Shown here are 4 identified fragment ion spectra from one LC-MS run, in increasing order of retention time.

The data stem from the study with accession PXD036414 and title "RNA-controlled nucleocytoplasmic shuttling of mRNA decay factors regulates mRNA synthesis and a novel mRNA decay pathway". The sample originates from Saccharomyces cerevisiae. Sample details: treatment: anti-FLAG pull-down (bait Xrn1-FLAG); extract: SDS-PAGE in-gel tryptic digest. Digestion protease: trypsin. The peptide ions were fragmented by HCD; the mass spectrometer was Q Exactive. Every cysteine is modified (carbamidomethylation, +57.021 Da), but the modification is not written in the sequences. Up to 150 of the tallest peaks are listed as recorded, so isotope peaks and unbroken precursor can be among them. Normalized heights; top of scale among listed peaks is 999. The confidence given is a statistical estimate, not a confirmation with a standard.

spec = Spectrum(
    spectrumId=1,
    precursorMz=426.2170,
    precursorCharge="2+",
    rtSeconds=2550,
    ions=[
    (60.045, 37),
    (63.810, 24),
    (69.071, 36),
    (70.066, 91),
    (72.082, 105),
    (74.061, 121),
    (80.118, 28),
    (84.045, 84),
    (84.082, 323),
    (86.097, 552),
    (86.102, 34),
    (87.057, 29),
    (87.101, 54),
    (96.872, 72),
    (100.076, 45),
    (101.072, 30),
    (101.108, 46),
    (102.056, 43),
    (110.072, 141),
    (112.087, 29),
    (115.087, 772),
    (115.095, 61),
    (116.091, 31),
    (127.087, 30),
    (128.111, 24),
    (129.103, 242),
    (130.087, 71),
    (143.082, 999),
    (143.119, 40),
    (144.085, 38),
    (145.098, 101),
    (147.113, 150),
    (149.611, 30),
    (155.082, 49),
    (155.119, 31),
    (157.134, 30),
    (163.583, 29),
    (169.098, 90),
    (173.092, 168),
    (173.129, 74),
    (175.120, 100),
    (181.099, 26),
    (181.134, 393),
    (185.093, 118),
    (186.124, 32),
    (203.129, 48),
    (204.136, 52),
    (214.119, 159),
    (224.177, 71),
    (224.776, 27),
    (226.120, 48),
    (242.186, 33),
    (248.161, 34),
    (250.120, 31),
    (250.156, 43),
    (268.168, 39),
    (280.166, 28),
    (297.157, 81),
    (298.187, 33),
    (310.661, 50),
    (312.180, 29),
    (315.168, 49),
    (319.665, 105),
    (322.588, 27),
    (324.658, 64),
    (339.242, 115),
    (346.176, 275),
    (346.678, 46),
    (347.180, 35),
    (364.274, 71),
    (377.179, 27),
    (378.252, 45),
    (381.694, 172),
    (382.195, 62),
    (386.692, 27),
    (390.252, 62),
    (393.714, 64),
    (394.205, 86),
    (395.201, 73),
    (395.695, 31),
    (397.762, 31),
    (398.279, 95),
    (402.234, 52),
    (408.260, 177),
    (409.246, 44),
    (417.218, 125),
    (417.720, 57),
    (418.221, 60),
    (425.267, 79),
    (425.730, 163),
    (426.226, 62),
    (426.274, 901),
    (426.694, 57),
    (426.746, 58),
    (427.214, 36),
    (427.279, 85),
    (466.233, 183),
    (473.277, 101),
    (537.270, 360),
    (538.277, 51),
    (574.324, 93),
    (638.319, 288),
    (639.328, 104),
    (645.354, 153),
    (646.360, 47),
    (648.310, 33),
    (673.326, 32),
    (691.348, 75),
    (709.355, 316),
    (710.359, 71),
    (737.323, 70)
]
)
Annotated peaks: 147.113 -> y1, 248.161 -> y2, 395.201 -> y3, 466.233 -> y4, 537.270 -> y5, 638.319 -> y6, 319.665 -> y6 2+, 709.355 -> y7, 143.082 -> b2, 214.119 -> b3, 315.168 -> b4, 129.103 -> y1-H2O, 130.087 -> y1-NH3, 402.234 -> y4-CH4SO, 574.324 -> y6-CH4SO, 310.661 -> y6-H2O 2+, 645.354 -> y7-CH4SO, 691.348 -> y7-H2O, 346.176 -> y7-H2O 2+, 381.694 -> y8-H2O 2+, 297.157 -> b4-H2O, 115.087 -> a2, 186.124 -> a3, 417.218 -> precursor-H2O 2+, 145.098 -> internal AT-CO, 155.082 -> internal AT-H2O, 173.092 -> internal AT, 74.061 -> immonium T, 84.082 -> immonium K-NH3, 101.108 -> immonium K, 116.091 -> a2 iso1, 144.085 -> b2 iso1, 346.678 -> y7-H2O 2+ iso1, 347.180 -> y7-H2O 2+ iso2, 382.195 -> y8-H2O 2+ iso1, 417.720 -> precursor-H2O 2+ iso1, 418.221 -> precursor-H2O 2+ iso2, 538.277 -> y5 iso1, 639.328 -> y6 iso1, 646.360 -> y7-CH4SO iso1, 710.359 -> y7 iso1
Proposed peptides:
1. AAATAAM(+15.99)TK, very strong

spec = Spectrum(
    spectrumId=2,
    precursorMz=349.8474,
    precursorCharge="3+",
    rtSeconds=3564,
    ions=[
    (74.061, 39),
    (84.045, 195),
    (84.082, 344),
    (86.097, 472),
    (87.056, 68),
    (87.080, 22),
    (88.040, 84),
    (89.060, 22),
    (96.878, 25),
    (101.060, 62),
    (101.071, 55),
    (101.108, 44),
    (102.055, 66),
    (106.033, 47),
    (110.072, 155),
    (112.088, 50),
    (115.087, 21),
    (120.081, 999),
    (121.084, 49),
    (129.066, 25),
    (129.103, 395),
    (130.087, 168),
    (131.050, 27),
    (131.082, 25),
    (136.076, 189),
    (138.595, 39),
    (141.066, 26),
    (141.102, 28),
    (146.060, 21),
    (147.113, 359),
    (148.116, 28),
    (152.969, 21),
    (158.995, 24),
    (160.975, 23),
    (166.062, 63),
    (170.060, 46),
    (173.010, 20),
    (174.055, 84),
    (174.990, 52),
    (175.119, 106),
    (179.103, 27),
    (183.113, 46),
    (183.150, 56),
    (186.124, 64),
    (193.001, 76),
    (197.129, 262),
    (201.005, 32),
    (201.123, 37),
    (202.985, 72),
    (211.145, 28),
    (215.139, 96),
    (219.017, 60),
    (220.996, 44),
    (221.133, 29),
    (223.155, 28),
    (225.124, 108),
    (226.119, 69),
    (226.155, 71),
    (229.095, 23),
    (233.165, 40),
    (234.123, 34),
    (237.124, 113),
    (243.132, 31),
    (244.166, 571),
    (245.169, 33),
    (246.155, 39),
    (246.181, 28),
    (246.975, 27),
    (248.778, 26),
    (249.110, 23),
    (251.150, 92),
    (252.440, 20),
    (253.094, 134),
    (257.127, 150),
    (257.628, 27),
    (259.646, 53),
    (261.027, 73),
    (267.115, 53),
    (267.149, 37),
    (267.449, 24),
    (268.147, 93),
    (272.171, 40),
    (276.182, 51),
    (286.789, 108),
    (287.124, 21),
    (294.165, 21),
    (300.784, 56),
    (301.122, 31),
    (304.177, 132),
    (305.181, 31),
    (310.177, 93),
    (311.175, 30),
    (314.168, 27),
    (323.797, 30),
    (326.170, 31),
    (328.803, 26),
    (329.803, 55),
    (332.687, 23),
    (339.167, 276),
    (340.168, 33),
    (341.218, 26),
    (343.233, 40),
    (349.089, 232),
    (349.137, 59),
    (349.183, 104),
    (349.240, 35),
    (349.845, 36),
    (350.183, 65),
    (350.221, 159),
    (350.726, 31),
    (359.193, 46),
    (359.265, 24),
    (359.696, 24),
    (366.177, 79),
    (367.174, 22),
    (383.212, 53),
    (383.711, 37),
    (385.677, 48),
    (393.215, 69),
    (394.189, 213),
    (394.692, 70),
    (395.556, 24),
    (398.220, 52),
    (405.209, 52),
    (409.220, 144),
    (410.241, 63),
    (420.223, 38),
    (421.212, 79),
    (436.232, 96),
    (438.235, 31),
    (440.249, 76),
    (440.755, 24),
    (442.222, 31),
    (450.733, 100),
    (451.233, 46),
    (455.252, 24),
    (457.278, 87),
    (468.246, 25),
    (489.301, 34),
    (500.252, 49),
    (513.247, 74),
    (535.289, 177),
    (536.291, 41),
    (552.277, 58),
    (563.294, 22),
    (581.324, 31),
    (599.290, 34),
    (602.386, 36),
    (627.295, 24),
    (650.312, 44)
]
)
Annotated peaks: 147.113 -> y1, 74.061 -> y1 2+, 310.177 -> y2, 438.235 -> y3, 535.289 -> y4, 268.147 -> y4 2+, 650.312 -> y5, 394.189 -> y6 2+, 450.733 -> y7 2+, 398.220 -> b3, 513.247 -> b4, 257.127 -> b4 2+, 129.103 -> y1-H2O, 130.087 -> y1-NH3, 420.223 -> y3-H2O, 421.212 -> y3-NH3, 385.677 -> y6-NH3 2+, 442.222 -> y7-NH3 2+, 233.165 -> a2, 349.845 -> precursor 3+, 366.177 -> internal IHD, 84.045 -> immonium Q-NH3, 84.082 -> immonium K-NH3, 86.097 -> immonium L/I, 88.040 -> immonium D, 101.071 -> immonium Q, 101.108 -> immonium K, 110.072 -> immonium H, 120.081 -> immonium F, 136.076 -> immonium Y, 121.084 -> immonium F iso1, 148.116 -> y1 iso1, 257.628 -> b4 2+ iso1, 394.692 -> y6 2+ iso1, 451.233 -> y7 2+ iso1, 536.291 -> y4 iso1
Proposed peptides:
1. FIHDPQYK, very strong

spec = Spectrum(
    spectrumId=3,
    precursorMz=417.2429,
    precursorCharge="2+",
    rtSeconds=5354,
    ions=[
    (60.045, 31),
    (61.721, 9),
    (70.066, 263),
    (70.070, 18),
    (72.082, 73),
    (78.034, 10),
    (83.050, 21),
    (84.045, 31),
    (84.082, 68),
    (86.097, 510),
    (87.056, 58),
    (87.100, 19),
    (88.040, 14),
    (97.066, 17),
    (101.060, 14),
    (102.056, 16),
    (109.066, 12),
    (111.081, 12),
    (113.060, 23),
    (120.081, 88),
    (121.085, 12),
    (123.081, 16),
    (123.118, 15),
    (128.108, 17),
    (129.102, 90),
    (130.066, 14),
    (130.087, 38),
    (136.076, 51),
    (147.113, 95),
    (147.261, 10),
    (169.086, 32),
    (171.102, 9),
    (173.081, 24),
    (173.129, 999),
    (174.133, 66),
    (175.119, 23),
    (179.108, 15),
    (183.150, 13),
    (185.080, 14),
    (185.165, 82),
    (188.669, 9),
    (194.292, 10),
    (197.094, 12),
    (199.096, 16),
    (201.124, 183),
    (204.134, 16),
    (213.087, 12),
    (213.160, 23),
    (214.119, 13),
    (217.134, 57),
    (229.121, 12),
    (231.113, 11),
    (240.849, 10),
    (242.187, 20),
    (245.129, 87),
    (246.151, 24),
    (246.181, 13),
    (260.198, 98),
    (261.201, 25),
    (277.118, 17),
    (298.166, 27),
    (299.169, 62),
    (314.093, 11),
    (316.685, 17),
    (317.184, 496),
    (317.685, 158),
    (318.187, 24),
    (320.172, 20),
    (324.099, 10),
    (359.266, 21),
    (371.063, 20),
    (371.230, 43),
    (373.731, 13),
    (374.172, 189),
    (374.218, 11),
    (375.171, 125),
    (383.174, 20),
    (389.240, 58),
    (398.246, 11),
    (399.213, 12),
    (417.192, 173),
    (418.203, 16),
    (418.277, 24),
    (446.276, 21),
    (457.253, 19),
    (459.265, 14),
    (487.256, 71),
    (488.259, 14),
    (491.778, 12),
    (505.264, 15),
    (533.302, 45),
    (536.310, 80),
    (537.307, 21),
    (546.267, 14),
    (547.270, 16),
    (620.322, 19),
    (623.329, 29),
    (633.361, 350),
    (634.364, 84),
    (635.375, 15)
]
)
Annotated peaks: 147.113 -> y1, 260.198 -> y2, 389.240 -> y3, 536.310 -> y4, 633.361 -> y5, 317.184 -> y5 2+, 201.124 -> b2, 129.102 -> y1-H2O, 130.087 -> y1-NH3, 242.187 -> y2-H2O, 371.230 -> y3-H2O, 60.045 -> a1, 173.129 -> a2, 217.134 -> internal PF-CO, 245.129 -> internal PF, 277.118 -> internal FE, 374.172 -> internal PFE, 487.256 -> internal LPFE, 70.066 -> immonium P, 84.045 -> immonium E-H2O, 84.082 -> immonium K-NH3, 86.097 -> immonium L/I, 102.056 -> immonium E, 120.081 -> immonium F, 87.100 -> immonium L/I iso1, 121.085 -> immonium F iso1, 174.133 -> a2 iso1, 261.201 -> y2 iso1, 317.685 -> y5 2+ iso1, 318.187 -> y5 2+ iso2, 488.259 -> internal LPFE iso1, 634.364 -> y5 iso1
Proposed peptides:
1. SLPFELK, very strong

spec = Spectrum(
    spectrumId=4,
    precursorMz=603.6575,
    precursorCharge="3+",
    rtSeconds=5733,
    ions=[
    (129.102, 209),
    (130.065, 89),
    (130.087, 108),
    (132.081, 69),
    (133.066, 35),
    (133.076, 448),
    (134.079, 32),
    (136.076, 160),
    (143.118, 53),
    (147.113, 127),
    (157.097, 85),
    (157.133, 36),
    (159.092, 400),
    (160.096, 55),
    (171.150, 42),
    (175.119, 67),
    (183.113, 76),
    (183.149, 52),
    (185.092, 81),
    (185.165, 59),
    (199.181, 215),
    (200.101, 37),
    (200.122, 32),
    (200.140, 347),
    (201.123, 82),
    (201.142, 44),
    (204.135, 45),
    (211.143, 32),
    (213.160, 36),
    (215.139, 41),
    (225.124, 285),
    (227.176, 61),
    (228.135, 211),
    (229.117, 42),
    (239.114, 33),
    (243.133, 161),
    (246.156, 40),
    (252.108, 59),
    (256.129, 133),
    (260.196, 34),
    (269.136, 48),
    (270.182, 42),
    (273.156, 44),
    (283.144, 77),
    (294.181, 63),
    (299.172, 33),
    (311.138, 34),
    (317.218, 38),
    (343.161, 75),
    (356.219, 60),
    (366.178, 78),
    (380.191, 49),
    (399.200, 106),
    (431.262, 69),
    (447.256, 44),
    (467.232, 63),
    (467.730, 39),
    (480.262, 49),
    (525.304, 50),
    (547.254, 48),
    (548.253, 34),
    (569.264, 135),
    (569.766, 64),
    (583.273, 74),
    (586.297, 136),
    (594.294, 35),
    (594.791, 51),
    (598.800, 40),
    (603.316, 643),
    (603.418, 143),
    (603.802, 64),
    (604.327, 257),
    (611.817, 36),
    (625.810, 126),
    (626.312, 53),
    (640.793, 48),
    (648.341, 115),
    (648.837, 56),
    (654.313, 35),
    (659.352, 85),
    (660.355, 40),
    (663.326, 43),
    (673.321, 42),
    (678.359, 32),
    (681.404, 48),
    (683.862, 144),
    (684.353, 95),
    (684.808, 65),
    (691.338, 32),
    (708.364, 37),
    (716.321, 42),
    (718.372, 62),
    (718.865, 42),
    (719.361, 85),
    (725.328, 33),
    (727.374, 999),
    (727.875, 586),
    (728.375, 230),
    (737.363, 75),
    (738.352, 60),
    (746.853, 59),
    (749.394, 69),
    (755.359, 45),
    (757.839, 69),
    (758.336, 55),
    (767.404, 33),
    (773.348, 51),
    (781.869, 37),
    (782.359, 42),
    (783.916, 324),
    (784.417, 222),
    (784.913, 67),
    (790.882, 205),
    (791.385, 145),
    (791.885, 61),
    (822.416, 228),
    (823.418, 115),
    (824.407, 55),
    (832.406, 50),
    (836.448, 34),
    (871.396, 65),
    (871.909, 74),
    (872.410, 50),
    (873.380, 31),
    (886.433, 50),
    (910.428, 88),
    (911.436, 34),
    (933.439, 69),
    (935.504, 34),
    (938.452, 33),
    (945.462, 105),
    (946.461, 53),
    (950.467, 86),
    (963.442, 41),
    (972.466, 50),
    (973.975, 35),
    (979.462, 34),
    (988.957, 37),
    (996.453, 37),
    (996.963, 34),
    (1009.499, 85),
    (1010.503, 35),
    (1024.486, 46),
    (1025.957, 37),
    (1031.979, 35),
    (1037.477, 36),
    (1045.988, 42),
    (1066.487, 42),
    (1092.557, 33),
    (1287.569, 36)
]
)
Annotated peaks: 147.113 -> y1, 204.135 -> y2, 317.218 -> y3, 431.262 -> y4, 681.404 -> y6, 598.800 -> y10 2+, 648.341 -> y11 2+, 683.862 -> y12 2+, 727.374 -> y13 2+, 783.916 -> y14 2+, 243.133 -> b2, 356.219 -> b3, 129.102 -> y1-H2O, 130.087 -> y1-NH3, 935.504 -> y8-NH3, 718.372 -> y13-H2O 2+, 718.865 -> y13-NH3 2+, 225.124 -> b2-H2O, 738.352 -> b13-NH3 2+, 215.139 -> a2, 366.178 -> internal DIH, 648.837 -> y11 2+ iso1, 727.875 -> y13 2+ iso1, 728.375 -> y13 2+ iso2, 784.417 -> y14 2+ iso1, 784.913 -> y14 2+ iso2
Proposed peptides:
1. (+42.01)-SLISAVEDRDIHNIGK, very strong